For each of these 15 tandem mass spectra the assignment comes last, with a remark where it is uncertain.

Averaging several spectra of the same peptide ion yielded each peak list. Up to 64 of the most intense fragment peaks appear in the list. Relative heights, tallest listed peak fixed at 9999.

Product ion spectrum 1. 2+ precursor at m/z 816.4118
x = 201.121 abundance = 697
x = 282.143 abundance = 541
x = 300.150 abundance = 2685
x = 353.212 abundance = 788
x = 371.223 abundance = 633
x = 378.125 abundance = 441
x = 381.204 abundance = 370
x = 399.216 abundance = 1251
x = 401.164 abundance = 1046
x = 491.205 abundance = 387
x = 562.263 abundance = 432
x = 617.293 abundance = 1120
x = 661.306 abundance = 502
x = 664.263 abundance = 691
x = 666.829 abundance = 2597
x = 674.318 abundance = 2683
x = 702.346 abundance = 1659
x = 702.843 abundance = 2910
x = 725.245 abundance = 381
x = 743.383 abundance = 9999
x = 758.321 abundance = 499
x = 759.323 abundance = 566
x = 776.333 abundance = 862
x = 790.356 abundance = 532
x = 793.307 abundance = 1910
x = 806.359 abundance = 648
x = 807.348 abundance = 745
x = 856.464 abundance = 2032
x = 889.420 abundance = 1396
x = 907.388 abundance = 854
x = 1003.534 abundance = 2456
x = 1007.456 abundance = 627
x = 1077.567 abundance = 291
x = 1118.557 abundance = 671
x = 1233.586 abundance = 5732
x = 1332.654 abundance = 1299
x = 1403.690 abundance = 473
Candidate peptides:
1) EVAVN(+0.98)DFLPAEDAIK, probability 99%
Interpreted peaks: 201.121 [a2]; 282.143 [b3-H2O]; 300.150 [b3]; 371.223 [a4]; 378.125 [int(N(+0.98)DF)]; 381.204 [b4-H2O]; 399.216 [b4]; 401.164 [int(AVN(+0.98)D)]; 491.205 [int(N(+0.98)DFL)]; 617.293 [y11^2]; 666.829 [y12^2]; 702.346 [y13^2]; 743.383 [y7]; 758.321 [b7-H2O]; 776.333 [b7]; 856.464 [y8]; 889.420 [b8]; 1003.534 [y9]; 1118.557 [y10]; 1233.586 [y11]; 1332.654 [y12]; 1403.690 [y13]

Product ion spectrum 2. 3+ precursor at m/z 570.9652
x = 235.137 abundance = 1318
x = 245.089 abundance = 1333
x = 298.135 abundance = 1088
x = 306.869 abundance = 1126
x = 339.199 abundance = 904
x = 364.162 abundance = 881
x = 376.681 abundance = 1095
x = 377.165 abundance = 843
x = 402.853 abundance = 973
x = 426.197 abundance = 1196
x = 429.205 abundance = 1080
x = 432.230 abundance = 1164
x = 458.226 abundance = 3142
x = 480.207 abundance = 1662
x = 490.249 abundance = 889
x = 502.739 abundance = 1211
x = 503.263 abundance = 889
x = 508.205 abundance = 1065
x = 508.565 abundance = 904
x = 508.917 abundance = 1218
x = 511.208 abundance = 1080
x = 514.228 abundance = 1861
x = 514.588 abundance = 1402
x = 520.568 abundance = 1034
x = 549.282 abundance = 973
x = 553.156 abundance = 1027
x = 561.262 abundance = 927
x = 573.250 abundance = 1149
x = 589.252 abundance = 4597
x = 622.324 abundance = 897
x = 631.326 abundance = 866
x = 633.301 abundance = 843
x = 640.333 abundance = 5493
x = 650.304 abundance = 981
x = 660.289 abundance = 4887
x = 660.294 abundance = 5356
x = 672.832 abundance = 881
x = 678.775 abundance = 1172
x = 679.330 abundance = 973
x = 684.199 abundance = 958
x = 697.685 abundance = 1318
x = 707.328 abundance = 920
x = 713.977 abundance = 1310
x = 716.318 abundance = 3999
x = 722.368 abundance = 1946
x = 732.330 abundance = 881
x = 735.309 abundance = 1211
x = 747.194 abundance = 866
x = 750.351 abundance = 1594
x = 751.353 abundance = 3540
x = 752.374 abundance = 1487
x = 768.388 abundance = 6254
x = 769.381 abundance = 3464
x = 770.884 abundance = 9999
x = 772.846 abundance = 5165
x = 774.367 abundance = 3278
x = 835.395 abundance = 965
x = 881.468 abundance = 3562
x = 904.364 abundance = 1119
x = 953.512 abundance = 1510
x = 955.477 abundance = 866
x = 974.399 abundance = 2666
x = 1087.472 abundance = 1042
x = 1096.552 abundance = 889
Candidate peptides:
1) GLPAEQYAIQTGTHPK, probability 90%
Interpreted peaks: 298.135 [int(PAE)]; 339.199 [b4]; 426.197 [int(PAEQ)]; 432.230 [y8-H2O^2]; 549.282 [y10-H2O^2]; 589.252 [int(PAEQY)]; 622.324 [y11^2]; 640.333 [y6]; 660.289 [int(PAEQYA)]; 722.368 [y13^2]; 751.353 [y7-NH3]; 768.388 [y7]; 769.381 [y7 M+1]; 770.884 [y14^2]; 774.367 [b15-NH3^2]; 881.468 [y8]

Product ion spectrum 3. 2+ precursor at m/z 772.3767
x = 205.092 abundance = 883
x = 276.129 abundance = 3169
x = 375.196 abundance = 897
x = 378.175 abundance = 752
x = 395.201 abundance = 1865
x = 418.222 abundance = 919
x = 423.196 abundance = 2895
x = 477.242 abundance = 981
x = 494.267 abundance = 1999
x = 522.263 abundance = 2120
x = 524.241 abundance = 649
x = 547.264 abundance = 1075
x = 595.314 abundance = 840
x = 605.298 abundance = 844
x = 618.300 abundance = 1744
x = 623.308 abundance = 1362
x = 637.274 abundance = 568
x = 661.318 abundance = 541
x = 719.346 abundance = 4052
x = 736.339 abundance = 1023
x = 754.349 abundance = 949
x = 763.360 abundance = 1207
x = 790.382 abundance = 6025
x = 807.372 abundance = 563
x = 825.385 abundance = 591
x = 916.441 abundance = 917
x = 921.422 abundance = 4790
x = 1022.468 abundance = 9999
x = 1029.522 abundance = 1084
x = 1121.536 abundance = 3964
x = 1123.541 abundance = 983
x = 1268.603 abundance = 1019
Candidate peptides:
1) GFAFVTMATAEEAAK, probability 99%
Interpreted peaks: 205.092 [b2]; 276.129 [b3]; 395.201 [a4]; 418.222 [y4]; 423.196 [b4]; 494.267 [a5]; 522.263 [b5]; 547.264 [y5]; 595.314 [a6]; 605.298 [b6-H2O]; 618.300 [y6]; 623.308 [b6]; 661.318 [y13-H2O^2]; 719.346 [y7]; 736.339 [b7-H2O]; 754.349 [b7]; 763.360 [precursor-H2O^2]; 790.382 [y8]; 807.372 [b8-H2O]; 825.385 [b8]; 921.422 [y9]; 1022.468 [y10]; 1121.536 [y11]; 1268.603 [y12]

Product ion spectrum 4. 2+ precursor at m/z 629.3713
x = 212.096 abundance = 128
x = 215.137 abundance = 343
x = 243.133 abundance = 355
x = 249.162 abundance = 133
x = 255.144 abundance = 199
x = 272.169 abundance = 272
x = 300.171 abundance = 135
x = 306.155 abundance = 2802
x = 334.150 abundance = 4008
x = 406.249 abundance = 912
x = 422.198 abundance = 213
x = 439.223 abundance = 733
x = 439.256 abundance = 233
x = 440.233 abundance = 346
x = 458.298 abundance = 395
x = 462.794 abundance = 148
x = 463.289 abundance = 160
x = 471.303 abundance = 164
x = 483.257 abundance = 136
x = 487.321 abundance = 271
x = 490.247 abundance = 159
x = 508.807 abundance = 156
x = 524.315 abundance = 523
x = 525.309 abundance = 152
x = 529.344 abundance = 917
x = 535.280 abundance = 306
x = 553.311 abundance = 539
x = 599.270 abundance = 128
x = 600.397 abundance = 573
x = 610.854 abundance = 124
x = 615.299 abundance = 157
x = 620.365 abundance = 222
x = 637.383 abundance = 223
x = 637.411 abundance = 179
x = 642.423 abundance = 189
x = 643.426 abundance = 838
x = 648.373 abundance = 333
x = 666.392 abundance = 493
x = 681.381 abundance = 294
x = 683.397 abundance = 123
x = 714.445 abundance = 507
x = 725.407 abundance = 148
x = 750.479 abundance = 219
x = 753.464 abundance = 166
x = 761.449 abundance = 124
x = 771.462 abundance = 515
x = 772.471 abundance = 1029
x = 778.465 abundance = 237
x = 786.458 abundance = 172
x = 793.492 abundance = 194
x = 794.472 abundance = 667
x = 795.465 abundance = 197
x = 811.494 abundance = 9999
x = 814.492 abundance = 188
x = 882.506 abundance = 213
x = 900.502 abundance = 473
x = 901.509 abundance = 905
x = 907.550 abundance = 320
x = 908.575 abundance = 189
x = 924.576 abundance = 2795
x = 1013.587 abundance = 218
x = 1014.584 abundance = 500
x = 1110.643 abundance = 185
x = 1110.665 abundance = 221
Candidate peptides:
1) FWIPNLNLIK, probability 99%
Interpreted peaks: 272.169 [int(WI-CO)]; 300.171 [int(WI)]; 306.155 [a2]; 334.150 [b2]; 406.249 [y7^2]; 439.223 [int(PNLN)]; 440.233 [int(PNLN) M+1]; 462.794 [y8^2]; 463.289 [y8^2 M+1]; 487.321 [y4]; 600.397 [y5]; 620.365 [precursor-H2O^2]; 714.445 [y6]; 794.472 [y7-NH3]; 795.465 [y7-NH3 M+1]; 811.494 [y7]; 907.550 [y8-NH3]; 924.576 [y8]; 1110.665 [y9]

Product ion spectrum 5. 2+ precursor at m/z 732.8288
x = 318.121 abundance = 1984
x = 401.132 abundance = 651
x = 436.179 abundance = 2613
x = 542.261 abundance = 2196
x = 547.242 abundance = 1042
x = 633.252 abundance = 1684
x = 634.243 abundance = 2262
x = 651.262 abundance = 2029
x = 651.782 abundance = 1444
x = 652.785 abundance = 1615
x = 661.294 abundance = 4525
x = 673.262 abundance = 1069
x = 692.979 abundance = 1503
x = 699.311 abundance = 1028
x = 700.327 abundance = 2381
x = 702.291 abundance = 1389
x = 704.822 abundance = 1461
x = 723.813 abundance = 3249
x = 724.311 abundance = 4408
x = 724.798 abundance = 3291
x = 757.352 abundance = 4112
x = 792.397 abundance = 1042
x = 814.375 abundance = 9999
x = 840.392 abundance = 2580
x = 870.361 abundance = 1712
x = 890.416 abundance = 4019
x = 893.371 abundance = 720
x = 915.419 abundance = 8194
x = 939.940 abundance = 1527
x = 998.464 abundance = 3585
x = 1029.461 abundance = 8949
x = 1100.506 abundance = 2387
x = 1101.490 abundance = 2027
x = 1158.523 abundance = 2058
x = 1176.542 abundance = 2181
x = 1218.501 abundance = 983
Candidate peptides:
1) GSYGANTGGGTGYFR, probability 99%
Interpreted peaks: 436.179 [b5]; 542.261 [y4]; 633.252 [b7-H2O]; 634.243 [b7-NH3]; 651.262 [b7]; 651.782 [y13-H2O^2]; 700.327 [y6]; 723.813 [precursor-H2O^2]; 724.311 [precursor-NH3^2]; 757.352 [y7]; 814.375 [y8]; 915.419 [y9]; 1029.461 [y10]; 1100.506 [y11]

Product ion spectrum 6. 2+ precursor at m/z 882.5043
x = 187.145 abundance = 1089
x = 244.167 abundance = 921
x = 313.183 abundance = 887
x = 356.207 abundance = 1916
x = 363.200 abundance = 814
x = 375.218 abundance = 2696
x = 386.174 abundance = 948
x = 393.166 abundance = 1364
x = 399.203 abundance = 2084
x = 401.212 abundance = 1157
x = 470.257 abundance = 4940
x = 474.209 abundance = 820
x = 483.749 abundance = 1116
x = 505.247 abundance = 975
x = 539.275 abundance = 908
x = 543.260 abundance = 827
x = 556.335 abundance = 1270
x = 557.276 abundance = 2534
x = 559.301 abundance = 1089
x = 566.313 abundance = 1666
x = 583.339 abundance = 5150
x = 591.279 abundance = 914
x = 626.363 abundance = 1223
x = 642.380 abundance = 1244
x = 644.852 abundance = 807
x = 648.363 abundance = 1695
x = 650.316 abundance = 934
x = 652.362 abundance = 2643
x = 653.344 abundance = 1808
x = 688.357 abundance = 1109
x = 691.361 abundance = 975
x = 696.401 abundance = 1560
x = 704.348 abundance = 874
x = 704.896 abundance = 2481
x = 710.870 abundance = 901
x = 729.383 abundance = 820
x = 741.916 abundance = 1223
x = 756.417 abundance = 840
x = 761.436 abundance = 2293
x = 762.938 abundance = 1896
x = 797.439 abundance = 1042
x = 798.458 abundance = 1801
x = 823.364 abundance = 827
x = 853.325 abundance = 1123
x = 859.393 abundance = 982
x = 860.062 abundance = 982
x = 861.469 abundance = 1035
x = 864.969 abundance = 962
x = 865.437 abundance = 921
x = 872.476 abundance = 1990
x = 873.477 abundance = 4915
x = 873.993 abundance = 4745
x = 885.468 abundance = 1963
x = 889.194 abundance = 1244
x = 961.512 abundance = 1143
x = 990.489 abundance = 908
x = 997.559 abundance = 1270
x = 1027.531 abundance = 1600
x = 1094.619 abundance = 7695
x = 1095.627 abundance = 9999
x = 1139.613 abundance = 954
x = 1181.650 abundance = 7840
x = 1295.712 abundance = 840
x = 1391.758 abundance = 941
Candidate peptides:
1) EIINLSPLSTAIISHR, probability 99%
Interpreted peaks: 356.207 [b3]; 399.203 [y3]; 470.257 [b4]; 566.313 [b5-NH3]; 583.339 [b5]; 652.362 [b6-H2O]; 653.344 [b6-NH3]; 696.401 [y6]; 704.896 [y13^2]; 761.436 [y14^2]; 797.439 [y7]; 873.477 [precursor-H2O^2]; 873.993 [precursor-NH3^2]; 997.559 [y9]; 1094.619 [y10]; 1095.627 [y10 M+1]; 1139.613 [b11]; 1181.650 [y11]; 1391.758 [y13-NH3]

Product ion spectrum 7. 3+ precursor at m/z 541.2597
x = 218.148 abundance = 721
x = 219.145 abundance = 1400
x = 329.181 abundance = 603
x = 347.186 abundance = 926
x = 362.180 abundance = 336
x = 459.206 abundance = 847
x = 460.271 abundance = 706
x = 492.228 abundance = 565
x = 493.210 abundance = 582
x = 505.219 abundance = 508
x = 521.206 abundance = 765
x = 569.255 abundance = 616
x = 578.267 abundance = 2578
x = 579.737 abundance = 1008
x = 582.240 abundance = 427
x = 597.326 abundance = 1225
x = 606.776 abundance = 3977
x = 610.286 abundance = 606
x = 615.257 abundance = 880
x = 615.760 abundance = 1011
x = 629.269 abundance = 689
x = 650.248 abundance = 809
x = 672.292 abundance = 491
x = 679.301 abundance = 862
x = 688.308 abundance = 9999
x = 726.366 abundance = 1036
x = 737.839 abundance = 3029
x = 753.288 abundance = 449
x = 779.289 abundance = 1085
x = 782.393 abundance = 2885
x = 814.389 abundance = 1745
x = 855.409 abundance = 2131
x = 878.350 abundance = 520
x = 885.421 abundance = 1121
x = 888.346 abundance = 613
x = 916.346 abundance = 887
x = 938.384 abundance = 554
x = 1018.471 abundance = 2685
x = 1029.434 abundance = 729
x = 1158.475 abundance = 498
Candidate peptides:
1) FVYGHYEEHLEAK, probability 99%
Interpreted peaks: 218.148 [y2]; 219.145 [a2]; 329.181 [y3-H2O]; 347.186 [y3]; 459.206 [y11^3]; 460.271 [y4]; 492.228 [y12^3]; 521.206 [int(YGHY)]; 569.255 [y9-H2O^2]; 578.267 [y9^2]; 597.326 [y5]; 606.776 [y10^2]; 679.301 [y11-H2O^2]; 688.308 [y11^2]; 726.366 [y6]; 737.839 [y12^2]; 855.409 [y7]; 1018.471 [y8]

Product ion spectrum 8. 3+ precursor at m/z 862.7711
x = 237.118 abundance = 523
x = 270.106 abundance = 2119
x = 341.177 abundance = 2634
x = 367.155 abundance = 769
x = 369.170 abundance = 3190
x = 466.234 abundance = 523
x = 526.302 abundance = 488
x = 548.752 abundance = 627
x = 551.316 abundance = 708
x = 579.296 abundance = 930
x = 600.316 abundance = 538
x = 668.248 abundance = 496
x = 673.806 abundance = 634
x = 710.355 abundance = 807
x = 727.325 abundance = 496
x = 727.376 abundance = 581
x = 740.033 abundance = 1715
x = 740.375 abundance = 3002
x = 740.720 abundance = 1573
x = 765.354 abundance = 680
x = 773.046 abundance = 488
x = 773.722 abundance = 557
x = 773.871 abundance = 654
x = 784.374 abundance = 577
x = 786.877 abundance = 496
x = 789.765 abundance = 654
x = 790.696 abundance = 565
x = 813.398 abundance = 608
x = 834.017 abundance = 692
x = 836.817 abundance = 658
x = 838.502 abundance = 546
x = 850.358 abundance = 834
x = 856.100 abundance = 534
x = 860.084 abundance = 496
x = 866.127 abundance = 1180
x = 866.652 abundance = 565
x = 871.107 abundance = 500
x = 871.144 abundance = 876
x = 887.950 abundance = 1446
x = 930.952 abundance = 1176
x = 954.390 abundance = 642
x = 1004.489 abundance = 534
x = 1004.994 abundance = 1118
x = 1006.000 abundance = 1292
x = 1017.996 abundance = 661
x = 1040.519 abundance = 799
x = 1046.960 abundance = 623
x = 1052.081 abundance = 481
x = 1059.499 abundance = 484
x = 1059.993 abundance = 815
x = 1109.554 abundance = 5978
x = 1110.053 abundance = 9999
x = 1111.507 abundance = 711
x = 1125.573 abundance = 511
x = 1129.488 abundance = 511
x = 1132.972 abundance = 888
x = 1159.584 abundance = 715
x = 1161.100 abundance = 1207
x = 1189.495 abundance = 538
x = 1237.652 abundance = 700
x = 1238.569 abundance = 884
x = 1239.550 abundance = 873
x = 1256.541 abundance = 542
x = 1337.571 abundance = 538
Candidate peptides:
1) GPDVPIFSVQQPSFLHDFAVTER, probability 90%
Interpreted peaks: 270.106 [b3]; 341.177 [a4]; 369.170 [b4]; 466.234 [b5]; 551.316 [a6]; 579.296 [b6]; 765.354 [y13-NH3^2]; 773.871 [y13^2]; 813.398 [b8]; 930.952 [y16^2]; 1004.489 [y17^2]; 1004.994 [y17^2 M+1]; 1040.519 [b10]; 1109.554 [y19^2]; 1110.053 [y19^2 M+1]

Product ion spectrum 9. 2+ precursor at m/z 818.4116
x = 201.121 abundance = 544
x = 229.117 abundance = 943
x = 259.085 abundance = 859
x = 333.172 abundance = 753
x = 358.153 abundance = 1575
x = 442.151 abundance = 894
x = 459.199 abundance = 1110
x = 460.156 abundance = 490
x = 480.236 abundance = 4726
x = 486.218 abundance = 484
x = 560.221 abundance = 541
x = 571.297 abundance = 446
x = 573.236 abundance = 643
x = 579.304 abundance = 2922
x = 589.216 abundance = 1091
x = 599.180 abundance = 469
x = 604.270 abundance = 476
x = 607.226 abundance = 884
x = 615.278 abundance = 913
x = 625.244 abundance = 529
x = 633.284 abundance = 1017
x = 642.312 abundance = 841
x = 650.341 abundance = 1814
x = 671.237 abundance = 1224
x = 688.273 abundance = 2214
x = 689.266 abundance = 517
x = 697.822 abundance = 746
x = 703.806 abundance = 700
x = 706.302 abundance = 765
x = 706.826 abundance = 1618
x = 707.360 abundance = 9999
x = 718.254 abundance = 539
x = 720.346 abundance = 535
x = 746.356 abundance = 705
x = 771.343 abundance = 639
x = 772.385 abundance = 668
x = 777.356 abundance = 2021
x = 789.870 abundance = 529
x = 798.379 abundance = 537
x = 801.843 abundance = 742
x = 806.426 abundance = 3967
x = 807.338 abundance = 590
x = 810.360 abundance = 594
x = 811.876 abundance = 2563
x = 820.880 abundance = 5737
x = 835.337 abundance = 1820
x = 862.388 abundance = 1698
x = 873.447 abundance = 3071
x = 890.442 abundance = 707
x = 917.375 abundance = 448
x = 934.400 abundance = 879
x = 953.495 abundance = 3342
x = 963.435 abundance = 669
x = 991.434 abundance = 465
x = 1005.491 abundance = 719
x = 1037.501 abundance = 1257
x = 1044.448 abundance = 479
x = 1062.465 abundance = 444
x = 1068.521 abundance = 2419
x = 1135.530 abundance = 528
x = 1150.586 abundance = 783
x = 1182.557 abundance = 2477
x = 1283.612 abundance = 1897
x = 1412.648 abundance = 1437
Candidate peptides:
1) EEVQLFLGNAGTAMR, probability 90%
Interpreted peaks: 259.085 [b2]; 358.153 [b3]; 486.218 [b4]; 720.346 [y7]; 746.356 [b6]; 777.356 [y8]; 890.442 [y9]; 1037.501 [y10]; 1150.586 [y11]

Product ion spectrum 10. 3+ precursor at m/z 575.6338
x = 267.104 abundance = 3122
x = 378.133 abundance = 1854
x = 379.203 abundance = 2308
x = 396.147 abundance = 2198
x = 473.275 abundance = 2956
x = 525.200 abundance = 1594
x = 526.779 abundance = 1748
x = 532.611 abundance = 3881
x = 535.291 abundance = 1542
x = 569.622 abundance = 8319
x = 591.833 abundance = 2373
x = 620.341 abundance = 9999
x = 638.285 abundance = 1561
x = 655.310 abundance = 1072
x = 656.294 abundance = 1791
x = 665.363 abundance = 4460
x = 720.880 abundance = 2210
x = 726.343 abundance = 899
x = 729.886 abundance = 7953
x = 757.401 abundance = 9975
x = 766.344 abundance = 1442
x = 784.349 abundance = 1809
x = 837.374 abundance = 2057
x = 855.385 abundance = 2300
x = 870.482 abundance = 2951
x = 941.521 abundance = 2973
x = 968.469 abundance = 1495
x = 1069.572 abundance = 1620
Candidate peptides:
1) EHEFLQALHFNAIR, probability 99%
Interpreted peaks: 267.104 [b2]; 378.133 [b3-H2O]; 379.203 [y6^2]; 396.147 [b3]; 473.275 [y4]; 525.200 [b4-H2O]; 526.779 [y9-NH3^2]; 532.611 [y13^3]; 535.291 [y9^2]; 569.622 [precursor-H2O^3]; 591.833 [y10^2]; 620.341 [y5]; 638.285 [b5-H2O]; 656.294 [b5]; 665.363 [y11^2]; 720.880 [y12-H2O^2]; 729.886 [y12^2]; 757.401 [y6]; 766.344 [b6-H2O]; 784.349 [b6]; 837.374 [b7-H2O]; 855.385 [b7]; 870.482 [y7]; 941.521 [y8]; 968.469 [b8]; 1069.572 [y9]

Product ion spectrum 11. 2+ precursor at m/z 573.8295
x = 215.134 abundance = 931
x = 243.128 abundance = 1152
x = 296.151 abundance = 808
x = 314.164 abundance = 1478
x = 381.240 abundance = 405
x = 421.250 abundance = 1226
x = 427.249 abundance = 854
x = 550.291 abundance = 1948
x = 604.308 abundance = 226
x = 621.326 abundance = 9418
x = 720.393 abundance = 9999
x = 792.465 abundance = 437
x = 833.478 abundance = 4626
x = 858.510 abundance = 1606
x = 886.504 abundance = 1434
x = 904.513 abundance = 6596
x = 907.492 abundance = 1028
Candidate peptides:
1) ELALVAEFVR, probability 99%
Interpreted peaks: 215.134 [a2]; 243.128 [b2]; 314.164 [b3]; 421.250 [y3]; 427.249 [b4]; 550.291 [y4]; 621.326 [y5]; 720.393 [y6]; 833.478 [y7]; 886.504 [y8-H2O]; 904.513 [y8]

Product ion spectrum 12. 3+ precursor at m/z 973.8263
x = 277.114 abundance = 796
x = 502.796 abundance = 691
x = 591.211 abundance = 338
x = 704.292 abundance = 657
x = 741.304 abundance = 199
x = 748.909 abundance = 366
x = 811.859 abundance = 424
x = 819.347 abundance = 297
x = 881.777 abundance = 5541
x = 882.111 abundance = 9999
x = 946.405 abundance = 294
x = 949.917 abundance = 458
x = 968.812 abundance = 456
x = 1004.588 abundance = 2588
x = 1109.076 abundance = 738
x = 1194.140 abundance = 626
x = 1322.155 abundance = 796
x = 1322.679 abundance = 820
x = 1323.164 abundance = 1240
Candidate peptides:
1) FEPC(+57.02)GLNQLYAMAYGTVPVVHAVGGLR, probability 60%
Interpreted peaks: 277.114 [b2]; 502.796 [y10^2]; 591.211 [b5]; 704.292 [b6]; 881.777 [y25^3]; 882.111 [y25^3 M+1]; 946.405 [b8]; 1004.588 [y10]; 1322.155 [y25^2]

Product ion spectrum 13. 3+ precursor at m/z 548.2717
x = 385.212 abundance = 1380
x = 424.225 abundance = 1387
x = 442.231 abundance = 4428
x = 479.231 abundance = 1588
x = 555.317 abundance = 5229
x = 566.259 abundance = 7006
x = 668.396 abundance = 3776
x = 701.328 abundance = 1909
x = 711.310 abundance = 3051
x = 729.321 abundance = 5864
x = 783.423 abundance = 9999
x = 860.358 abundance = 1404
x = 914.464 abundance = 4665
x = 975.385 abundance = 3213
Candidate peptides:
1) GHLGNSYMDLLGTHK, probability 99%
Interpreted peaks: 385.212 [y3]; 424.225 [y4-H2O]; 442.231 [y4]; 479.231 [b5]; 555.317 [y5]; 566.259 [b6]; 668.396 [y6]; 701.328 [a7]; 711.310 [b7-H2O]; 729.321 [b7]; 783.423 [y7]; 860.358 [b8]; 914.464 [y8]; 975.385 [b9]

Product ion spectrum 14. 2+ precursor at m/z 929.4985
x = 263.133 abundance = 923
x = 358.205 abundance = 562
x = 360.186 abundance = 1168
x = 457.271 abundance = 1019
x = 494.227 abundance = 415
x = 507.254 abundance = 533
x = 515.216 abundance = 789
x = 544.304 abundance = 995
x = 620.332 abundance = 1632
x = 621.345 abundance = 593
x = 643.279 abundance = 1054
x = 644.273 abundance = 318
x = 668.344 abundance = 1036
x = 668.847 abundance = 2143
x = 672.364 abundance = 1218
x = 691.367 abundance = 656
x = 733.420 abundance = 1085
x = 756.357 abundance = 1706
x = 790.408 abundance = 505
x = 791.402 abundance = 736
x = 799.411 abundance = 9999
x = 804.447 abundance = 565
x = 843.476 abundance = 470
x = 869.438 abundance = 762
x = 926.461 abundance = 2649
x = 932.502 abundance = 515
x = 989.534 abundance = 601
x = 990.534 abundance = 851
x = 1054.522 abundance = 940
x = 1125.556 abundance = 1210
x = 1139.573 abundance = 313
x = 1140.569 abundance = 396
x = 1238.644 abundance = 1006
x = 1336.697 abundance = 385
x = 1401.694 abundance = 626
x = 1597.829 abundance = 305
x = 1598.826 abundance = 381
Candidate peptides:
1) FIPVYLAQGILQHDPF, probability 99%
Interpreted peaks: 263.133 [y2]; 358.205 [b3]; 360.186 [int(PVY)]; 457.271 [b4]; 494.227 [int(LQHD)]; 515.216 [y4]; 544.304 [int(PVYLA)]; 620.332 [b5]; 621.345 [b5 M+1]; 643.279 [y5]; 644.273 [y5 M+1]; 672.364 [int(PVYLAQ)]; 733.420 [b6]; 756.357 [y6]; 790.408 [y14-H2O^2]; 799.411 [y14^2]; 804.447 [b7]; 869.438 [y7]; 926.461 [y8]; 932.502 [b8]; 989.534 [b9]; 1054.522 [y9]; 1125.556 [y10]; 1238.644 [y11]; 1401.694 [y12]; 1597.829 [y14]; 1598.826 [y14 M+1]

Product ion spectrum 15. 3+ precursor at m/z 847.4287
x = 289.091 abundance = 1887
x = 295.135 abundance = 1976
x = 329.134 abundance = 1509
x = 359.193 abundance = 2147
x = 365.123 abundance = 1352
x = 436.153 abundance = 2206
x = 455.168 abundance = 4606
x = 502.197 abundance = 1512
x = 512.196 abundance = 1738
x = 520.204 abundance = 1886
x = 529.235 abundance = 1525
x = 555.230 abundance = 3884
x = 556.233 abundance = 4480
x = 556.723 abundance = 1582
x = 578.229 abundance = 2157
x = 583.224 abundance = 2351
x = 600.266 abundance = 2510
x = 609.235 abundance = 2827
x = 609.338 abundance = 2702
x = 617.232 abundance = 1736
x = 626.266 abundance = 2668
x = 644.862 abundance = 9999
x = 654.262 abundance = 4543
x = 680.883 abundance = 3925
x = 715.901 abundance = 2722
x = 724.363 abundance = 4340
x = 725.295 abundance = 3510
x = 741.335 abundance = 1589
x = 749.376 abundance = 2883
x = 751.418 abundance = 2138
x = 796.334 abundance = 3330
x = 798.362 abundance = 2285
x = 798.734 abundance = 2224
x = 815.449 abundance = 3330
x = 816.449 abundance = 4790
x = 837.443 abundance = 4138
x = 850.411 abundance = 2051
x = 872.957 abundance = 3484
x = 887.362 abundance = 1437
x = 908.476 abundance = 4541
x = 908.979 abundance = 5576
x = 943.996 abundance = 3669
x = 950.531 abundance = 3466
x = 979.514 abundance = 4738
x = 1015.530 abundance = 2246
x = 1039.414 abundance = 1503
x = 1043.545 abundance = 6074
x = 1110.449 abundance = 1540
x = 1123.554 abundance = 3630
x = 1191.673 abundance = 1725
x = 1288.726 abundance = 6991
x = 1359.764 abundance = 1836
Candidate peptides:
1) FFC(+57.02)GAAAADQAAAPGALLLDHLSPR, probability 99%
Interpreted peaks: 289.091 [int(C(+57.02)GA)]; 295.135 [b2]; 359.193 [y3]; 365.123 [int(FC(+57.02)G)]; 436.153 [int(FC(+57.02)GA)]; 455.168 [b3]; 512.196 [b4]; 555.230 [a5]; 583.224 [b5]; 609.338 [y5]; 626.266 [a6]; 644.862 [y12^2]; 654.262 [b6]; 715.901 [y14^2]; 724.363 [y6]; 725.295 [b7]; 749.376 [y23^3]; 751.418 [y15^2]; 796.334 [b8]; 815.449 [y16^2]; 837.443 [y7]; 872.957 [y17^2]; 908.476 [y18^2]; 908.979 [y18^2 M+1]; 943.996 [y19^2]; 950.531 [y8]; 979.514 [y20^2]; 1039.414 [b10]; 1043.545 [y22^2]; 1110.449 [b11]; 1123.554 [y23^2]; 1191.673 [y11]; 1288.726 [y12]; 1359.764 [y13]

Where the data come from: organism=Zea mays. Fragmentation type: CID.